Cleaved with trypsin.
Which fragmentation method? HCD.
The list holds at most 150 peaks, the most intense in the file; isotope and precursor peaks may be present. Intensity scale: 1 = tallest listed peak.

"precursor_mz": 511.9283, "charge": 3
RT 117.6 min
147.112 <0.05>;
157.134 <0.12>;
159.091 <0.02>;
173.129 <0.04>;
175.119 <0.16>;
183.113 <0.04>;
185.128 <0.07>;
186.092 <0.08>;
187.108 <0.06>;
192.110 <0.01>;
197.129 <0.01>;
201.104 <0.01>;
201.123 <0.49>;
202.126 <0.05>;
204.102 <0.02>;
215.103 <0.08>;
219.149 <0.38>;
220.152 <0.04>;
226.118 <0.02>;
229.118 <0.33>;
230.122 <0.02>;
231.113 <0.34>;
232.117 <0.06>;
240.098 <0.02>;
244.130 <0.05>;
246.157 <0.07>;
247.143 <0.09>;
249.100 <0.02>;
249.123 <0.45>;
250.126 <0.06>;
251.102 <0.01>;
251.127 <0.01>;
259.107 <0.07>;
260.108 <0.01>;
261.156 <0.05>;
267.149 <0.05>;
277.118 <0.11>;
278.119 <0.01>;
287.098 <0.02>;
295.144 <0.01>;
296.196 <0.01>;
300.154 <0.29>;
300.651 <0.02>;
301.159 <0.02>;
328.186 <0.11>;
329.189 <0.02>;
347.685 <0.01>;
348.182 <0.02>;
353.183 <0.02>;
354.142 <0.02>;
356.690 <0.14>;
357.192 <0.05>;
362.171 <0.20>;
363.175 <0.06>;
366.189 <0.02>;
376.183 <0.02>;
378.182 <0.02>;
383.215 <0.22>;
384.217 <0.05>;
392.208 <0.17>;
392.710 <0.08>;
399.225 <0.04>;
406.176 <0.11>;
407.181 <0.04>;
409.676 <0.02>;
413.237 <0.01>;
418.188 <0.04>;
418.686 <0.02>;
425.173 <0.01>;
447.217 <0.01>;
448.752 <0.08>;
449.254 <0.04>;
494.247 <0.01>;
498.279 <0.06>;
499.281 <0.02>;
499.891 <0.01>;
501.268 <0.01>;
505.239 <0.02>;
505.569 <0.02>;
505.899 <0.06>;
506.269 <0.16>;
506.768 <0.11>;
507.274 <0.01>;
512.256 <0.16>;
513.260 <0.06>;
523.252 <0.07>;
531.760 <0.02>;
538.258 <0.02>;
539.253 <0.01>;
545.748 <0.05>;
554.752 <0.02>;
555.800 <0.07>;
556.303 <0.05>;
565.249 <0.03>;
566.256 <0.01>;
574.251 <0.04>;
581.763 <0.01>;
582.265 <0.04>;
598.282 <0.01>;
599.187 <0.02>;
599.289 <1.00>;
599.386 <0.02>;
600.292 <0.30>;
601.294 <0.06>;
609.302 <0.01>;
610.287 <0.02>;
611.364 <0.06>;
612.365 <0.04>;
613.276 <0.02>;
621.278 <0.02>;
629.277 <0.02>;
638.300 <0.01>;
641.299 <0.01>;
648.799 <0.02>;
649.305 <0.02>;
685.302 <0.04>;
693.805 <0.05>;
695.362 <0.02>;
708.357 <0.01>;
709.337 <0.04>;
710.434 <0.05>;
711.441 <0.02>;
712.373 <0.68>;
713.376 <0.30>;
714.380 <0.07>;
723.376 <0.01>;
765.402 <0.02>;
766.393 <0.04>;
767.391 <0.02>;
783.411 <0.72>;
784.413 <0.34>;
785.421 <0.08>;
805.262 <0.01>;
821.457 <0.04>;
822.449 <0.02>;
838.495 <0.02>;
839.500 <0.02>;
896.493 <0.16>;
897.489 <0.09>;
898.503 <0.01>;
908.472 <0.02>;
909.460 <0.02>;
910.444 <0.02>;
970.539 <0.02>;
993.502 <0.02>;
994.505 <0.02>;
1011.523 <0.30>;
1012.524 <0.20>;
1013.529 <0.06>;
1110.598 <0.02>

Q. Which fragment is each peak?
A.
175.12 y1+
246.16 y2+
383.22 y3+
192.11 y3++
599.29 y5+
712.37 y6+
356.69 y6++
783.41 y7+
392.21 y7++
896.49 y8+
448.75 y8++
1011.52 y9+
506.27 y9++
1110.60 y10+
555.80 y10++
277.12 b2+
523.25 b4+
366.19 y3-NH3+
494.25 y4-H2O+
582.27 y5-NH3+
347.69 y6-H2O++
348.18 y6-NH3++
765.40 y7-H2O+
766.39 y7-NH3+
993.50 y9-H2O+
994.51 y9-NH3+
259.11 b2-H2O+
406.18 b3-H2O+
505.24 b4-H2O+
249.12 a2+
767.39 p++
157.13 LA-CO internal
173.13 LS-CO internal
183.11 LS-H2O internal
185.13 LA internal
187.11 VD-CO internal
201.12 LS internal
215.10 VD internal
219.15 FV-CO internal
229.12 DL internal
247.14 FV internal
267.15 FF-CO internal
295.14 FF internal
300.15 DLA internal
328.19 VDL internal
354.14 SEH internal
362.17 FVD internal
399.23 VDLA internal
413.24 DLAL internal
202.13 LS internal M+1
220.15 FV-CO internal M+1
230.12 DL internal M+1
250.13 a2+ M+1
251.13 a2+ M+2
260.11 b2-H2O+ M+1
278.12 b2+ M+1
301.16 DLA internal M+1
329.19 VDL internal M+1
357.19 y6++ M+1
363.18 FVD internal M+1
384.22 y3+ M+1
392.71 y7++ M+1
407.18 b3-H2O+ M+1
449.25 y8++ M+1
506.77 y9++ M+1
507.27 y9++ M+2
556.30 y10++ M+1
600.29 y5+ M+1
601.29 y5+ M+2
713.38 y6+ M+1
714.38 y6+ M+2
784.41 y7+ M+1
785.42 y7+ M+2
897.49 y8+ M+1
1012.52 y9+ M+1
1013.53 y9+ M+2

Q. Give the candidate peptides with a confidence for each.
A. EFFVDLALSEHAR (confident, 99%)

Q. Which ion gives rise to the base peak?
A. m/z 599.289 represents y5+, namely the last 5 residues (SEHAR), charge 1+.

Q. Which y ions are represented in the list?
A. y1, y2, y3, y5, y6, y7, y8, y9 and y10.

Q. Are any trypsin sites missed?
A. Missed sites: 0.

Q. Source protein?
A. TIGR02147 family protein (B9G79_09665, A0A1Z3N8L3, Bdellovibrio bacteriovorus), residues 71 to 83.